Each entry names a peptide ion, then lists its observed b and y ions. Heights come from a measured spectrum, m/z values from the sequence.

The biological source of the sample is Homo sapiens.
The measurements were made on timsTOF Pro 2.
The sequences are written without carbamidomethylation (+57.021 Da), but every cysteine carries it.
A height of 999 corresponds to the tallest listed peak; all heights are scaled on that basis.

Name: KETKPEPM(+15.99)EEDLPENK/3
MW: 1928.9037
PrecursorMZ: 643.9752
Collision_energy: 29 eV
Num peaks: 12
479.239 895 b8++
487.251 668 y4
600.335 454 y5
608.282 71 b10++
609.271 999 y10++
665.795 661 b11++
713.383 460 b6
722.319 409 y12++
722.337 584 b12++
770.864 779 b13++
836.890 409 y14++
901.412 655 y15++

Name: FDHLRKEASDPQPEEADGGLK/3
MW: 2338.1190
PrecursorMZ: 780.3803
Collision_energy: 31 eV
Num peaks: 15
374.240 687 y4
399.224 89 b6++
458.225 999 y9++
570.780 617 y11++
600.294 611 b10++
689.346 337 y7
712.849 796 b12++
797.442 146 b6
825.897 465 b14++
890.418 604 b15++
915.442 617 y9
983.451 484 b17++
997.521 267 b8
1140.553 560 y11
1199.580 522 b10

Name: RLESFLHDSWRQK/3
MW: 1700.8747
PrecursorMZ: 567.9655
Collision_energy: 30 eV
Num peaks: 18
352.696 592 y5++
431.272 506 y3
442.243 540 b7++
478.738 527 y7++
486.267 103 b4
499.756 999 b8++
543.272 484 b9++
617.352 437 y4
633.336 600 b5
652.331 493 y10++
704.384 261 y5
746.420 429 b6
773.394 497 y12++
819.411 810 y6
883.478 214 b7
956.470 412 y7
998.505 261 b8
1085.537 489 b9

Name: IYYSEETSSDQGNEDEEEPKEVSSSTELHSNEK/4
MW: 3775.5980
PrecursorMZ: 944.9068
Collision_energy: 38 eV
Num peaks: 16
277.155 838 b2
440.218 915 b3
527.250 838 b4
614.289 404 y5
656.293 838 b5
727.373 541 y6
785.335 999 b6
836.413 740 y15++
886.383 541 b7
900.934 801 y16++
965.455 709 y17++
973.415 404 b8
1060.447 267 b9
1175.474 663 b10
1237.544 518 y22++
1360.554 457 b12